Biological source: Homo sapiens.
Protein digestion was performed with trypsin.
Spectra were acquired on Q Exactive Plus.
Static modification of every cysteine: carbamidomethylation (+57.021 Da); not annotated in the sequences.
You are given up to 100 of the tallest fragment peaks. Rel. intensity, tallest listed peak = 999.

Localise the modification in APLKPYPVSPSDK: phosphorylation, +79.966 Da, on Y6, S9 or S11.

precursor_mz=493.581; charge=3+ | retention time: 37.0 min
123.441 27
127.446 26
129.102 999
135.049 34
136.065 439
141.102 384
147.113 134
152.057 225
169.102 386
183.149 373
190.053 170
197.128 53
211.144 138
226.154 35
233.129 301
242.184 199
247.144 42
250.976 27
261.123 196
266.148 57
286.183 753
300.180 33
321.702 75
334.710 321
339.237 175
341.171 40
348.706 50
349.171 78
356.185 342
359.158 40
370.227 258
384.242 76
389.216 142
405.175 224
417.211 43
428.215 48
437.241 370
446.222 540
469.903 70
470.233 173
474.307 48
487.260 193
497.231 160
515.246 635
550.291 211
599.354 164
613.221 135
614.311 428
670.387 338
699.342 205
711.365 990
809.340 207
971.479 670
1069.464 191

When tested against y3 at 349.171 and y4 at 446.222, the placement at S9 holds and the placement at S11 does not. Modification at S9 explains y7++ at 405.175, b6 at 670.387 and y7 at 809.340; modification at Y6 does not. The answer is S9, corresponding to APLKPYPVS(ph)PSDK.

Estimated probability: 99%
Assignments:
mz,ion
129.102,y1-H2O
141.102,a2
147.113,y1
183.149,internal-PL-CO
197.128,b4-NH3++
211.144,internal-PL
226.154,internal-KP
233.129,internal-PY-CO
242.184,internal-LK
261.123,internal-PY
339.237,internal-PLK
349.171,y3
356.185,y7-H3PO4++
389.216,internal-KPY
405.175,y7++
428.215,y4-H2O
446.222,y4
469.903,y12+++
515.246,y5-H3PO4
550.291,y10-H3PO4++
599.354,internal-PLKPY
613.221,y5
614.311,y6-H3PO4
670.387,b6
711.365,y7-H3PO4
809.340,y7
971.479,y9-H3PO4
1069.464,y9